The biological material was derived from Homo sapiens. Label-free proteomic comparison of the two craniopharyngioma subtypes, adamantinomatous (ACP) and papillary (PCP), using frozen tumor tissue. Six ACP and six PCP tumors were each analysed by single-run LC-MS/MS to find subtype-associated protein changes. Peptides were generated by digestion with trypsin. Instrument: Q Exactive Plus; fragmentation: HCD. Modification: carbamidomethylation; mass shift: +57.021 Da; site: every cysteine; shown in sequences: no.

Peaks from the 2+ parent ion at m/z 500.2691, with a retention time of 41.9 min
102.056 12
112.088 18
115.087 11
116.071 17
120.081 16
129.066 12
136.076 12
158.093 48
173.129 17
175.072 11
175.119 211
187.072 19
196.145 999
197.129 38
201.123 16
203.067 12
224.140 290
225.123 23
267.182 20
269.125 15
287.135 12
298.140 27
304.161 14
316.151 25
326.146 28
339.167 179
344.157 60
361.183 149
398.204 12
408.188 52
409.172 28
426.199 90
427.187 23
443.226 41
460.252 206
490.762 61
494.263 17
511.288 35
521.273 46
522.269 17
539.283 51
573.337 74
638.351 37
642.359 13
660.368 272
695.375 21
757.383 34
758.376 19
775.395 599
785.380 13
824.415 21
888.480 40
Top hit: [Gln->pyro-Glu]-QLDSLRER - 90%
Explained intensity: 43%; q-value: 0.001; Neutral mass: 998.524 Da
Ion assignments:
  175.119 y1 +R
  304.161 y2 +E
  460.252 y3 +R
  573.337 y4 +L
  660.368 y5 +S
  775.395 y6 +D
  888.480 y7 +L
  225.123 b2 +[Gln->pyro-Glu]-QL
  427.187 b4 +DS
  158.093 y1-17
  287.135 y2-17
  443.226 y3-17
  642.359 y5-18
  757.383 y6-18
  758.376 y6-17
  409.172 b4-18
  197.129 a2
  298.140 int. LDS-18
  316.151 int. LDS
  102.056 imm. E
  112.088 imm. R-17